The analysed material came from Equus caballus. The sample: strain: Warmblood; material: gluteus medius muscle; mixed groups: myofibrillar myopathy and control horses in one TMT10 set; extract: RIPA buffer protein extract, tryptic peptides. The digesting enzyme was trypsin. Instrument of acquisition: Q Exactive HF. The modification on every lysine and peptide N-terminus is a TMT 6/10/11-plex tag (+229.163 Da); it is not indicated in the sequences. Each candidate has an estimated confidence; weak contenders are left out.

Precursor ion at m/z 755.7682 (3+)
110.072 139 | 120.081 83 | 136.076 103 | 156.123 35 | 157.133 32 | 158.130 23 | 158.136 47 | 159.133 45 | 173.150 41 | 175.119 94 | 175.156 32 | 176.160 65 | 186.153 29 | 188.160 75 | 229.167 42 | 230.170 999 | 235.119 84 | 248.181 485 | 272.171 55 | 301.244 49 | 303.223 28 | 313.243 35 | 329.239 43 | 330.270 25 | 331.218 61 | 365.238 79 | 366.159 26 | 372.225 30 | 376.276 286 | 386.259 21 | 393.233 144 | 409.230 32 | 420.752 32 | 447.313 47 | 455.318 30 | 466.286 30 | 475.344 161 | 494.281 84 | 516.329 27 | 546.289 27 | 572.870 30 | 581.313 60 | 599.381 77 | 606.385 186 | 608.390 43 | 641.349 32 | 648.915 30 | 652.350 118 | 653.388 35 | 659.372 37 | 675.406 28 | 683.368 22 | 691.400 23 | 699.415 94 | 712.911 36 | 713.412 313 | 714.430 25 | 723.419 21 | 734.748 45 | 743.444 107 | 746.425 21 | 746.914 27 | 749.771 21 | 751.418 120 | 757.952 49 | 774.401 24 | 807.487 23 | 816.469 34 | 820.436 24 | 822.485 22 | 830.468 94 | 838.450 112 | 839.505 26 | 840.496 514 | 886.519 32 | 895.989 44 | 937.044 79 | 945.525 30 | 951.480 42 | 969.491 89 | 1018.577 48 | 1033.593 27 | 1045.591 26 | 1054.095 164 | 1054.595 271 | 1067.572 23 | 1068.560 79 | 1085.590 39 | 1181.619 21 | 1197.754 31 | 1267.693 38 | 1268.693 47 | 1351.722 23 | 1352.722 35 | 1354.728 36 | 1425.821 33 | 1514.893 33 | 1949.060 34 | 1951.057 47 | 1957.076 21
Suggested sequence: YTSAVSMVKPHMVK
P(correct): 99%
PTMs: only the fixed ones
Elemental formula: C94[13C]12H176N21[15N]3O25S2
Calculated mass: 2264.2994 Da
Mass error: -7.3 ppm
Intensity explained: 61%
Measured neutral mass: 2264.283 Da
Residues whose order the peaks leave open: none
Labelled peaks: 110.072 Imm-H, 136.076 Imm-Y, 230.170 intact tag, 235.119 internal PH, 365.238 a1, 366.159 internal PHM, 372.225 y4^2, 376.276 y1, 393.233 b1, 420.752 y5^2, 455.318 internal KP, 466.286 a2, 475.344 y2, 494.281 b2, 581.313 b3, 599.381 y6^2, 606.385 y3, 648.915 y7^2, 652.350 b4, 675.406 internal SMVK, 713.412 b9^2, 714.430 y8^2, 723.419 a5, 743.444 y4, 749.771 prec-18^3, 751.418 b5, 757.952 y9^2, 807.487 y10^2, 820.436 b6-18, 830.468 b11^2, 838.450 b6, 840.496 y5, 886.519 y12^2, 895.989 b12^2, 937.044 y13^2, 945.525 b13^2, 951.480 b7-18, 969.491 b7, 1068.560 b8, 1197.754 y6, 1425.821 b9, 1514.893 y9